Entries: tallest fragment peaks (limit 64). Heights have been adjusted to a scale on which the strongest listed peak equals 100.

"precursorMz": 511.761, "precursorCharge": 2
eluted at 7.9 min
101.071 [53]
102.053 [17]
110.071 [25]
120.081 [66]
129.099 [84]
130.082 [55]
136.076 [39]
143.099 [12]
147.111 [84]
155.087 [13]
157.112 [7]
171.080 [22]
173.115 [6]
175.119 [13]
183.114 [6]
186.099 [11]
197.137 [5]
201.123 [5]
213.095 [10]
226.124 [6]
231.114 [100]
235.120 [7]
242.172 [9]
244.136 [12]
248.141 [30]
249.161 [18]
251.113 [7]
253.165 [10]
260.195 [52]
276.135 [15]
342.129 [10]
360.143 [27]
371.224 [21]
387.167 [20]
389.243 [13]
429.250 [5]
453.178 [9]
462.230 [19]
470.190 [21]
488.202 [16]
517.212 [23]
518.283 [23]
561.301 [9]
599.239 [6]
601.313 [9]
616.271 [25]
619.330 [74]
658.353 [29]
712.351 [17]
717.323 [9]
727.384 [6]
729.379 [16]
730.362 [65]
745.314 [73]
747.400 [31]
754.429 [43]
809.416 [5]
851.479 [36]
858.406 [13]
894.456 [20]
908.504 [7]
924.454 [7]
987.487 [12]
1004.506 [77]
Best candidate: QFQTEEIK (confidence 99%)
Chemical formula: C45H71N11O16
Fragment matches: 101.071 = a(1), 120.081 = immonium F, 147.111 = y(1), 248.141 = a(2), 260.195 = y(2), 276.135 = b(2), 342.129 = int TEE-18, 360.143 = int TEE, 371.224 = y(3)-18, 387.167 = b(3)-17, 389.243 = y(3), 488.202 = int QTEE, 518.283 = y(4), 601.313 = y(5)-18, 616.271 = b(5)-18, 619.330 = y(5), 729.379 = y(6)-18, 730.362 = y(6)-17, 745.314 = b(6)-18, 747.400 = y(6), 858.406 = b(7)-18, 894.456 = y(7)

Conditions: Digest: trypsin.